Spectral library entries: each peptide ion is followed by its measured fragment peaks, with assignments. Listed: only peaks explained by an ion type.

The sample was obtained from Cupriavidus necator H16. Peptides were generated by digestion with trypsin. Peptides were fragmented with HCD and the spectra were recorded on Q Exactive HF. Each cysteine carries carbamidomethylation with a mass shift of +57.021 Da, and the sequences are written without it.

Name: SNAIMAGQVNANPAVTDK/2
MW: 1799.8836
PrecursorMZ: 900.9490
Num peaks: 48
129.102 3 y1-H2O
147.113 7 y1
186.087 3 NA internal
202.083 32 b2
255.109 3 b3-H2O
257.124 2 AGQ internal
262.140 5 y2
273.119 100 b3
299.171 4 NAI internal
316.169 4 AIM internal
358.208 11 a4
363.187 32 y3
368.193 3 b4-H2O
369.176 5 b4-NH3
386.204 30 b4
388.164 4 MAGQ internal
462.256 9 y4
484.241 4 PAVTD internal
489.250 3 a5
499.233 3 b5-H2O
500.219 3 b5-NH3
517.244 10 b5
560.286 3 a6
570.271 3 b6-H2O
571.252 5 b6-NH3
588.281 6 b6
612.338 3 y6-H2O
630.346 51 y6
645.301 3 b7
727.362 3 y7-NH3
744.390 16 y7
773.360 4 b8
815.425 11 y8
855.406 2 b9-NH3
872.428 4 b9
892.432 3 parent-NH3^2
929.469 35 y9
1028.537 30 y10
1057.509 3 b11
1139.571 5 y11-NH3
1156.598 9 y11
1196.590 6 y12-NH3
1213.618 62 y12
1267.628 5 y13-NH3
1284.655 46 y13
1398.668 4 y14-NH3
1415.695 47 y14
1528.772 3 y15
How sure: very strong

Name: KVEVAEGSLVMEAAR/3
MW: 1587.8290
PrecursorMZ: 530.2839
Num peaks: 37
158.092 3 y1-NH3
173.092 2 AE-CO internal
173.129 2 SL-CO internal
175.119 13 y1
201.087 3 AE internal
201.124 3 SL internal
229.130 3 y2-NH3
231.116 3 VM internal
233.095 2 ME-CO internal
246.156 5 y2
261.090 4 ME internal
289.141 5 y5^2
300.170 2 y3-NH3
317.193 22 y3
332.127 3 MEA internal
338.676 2 y6^2
357.214 2 b3
391.706 4 b8-H2O^2
400.712 2 b8^2
428.224 2 y4-H2O
446.236 43 y4
456.282 5 b4
527.319 7 b5
560.252 2 y5-NH3
577.276 100 y5
656.361 6 b6
676.345 48 y6
713.382 7 b7
772.422 3 a8
782.405 22 b8-H2O
789.429 6 y7
800.415 28 b8
885.505 4 a9
895.488 11 b9-H2O
913.499 28 b9
933.487 2 y9
1012.567 9 b10
How sure: very strong